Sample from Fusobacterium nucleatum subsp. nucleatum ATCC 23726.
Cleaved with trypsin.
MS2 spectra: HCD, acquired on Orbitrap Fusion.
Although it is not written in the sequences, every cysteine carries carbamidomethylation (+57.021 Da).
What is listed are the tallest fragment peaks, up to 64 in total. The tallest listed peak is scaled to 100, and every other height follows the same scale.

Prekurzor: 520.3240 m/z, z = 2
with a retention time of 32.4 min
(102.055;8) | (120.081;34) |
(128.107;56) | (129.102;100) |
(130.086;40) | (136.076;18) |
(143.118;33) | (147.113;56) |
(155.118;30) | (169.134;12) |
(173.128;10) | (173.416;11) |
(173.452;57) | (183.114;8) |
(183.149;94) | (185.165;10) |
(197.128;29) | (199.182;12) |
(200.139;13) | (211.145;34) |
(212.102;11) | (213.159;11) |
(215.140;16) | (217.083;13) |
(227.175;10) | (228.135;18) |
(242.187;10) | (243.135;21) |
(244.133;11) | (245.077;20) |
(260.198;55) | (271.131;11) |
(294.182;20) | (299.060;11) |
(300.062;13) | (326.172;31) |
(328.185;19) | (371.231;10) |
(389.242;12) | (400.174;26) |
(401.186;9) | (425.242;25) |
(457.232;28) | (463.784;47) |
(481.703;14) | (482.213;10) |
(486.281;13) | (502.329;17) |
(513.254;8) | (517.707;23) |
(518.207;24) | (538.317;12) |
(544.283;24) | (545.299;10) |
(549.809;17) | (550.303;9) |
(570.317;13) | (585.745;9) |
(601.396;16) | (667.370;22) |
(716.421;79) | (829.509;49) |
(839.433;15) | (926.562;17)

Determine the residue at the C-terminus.
K, lysine.

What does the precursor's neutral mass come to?
1038.633 Da, which is the difference m/z − 1.00728 multiplied by 2.

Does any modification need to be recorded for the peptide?
No modification to report.

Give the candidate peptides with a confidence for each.
LPIDVIEIK
Assignment confidence: almost certain
Also possible: none found

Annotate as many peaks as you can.
y1-H2O 129.102; a2 183.149; y6 716.421; y1 147.113; y2 260.198; y7 829.509; y8++ 463.784; y1-NH3 130.086; b2 211.145; internal PID 326.172; internal DVIE 457.232; internal PIDV 425.242; internal PIDVIE 667.370; y8 926.562; y4 502.329; y5 601.396; y3 389.242; y3-H2O 371.231; y2-H2O 242.187; Imm-E 102.055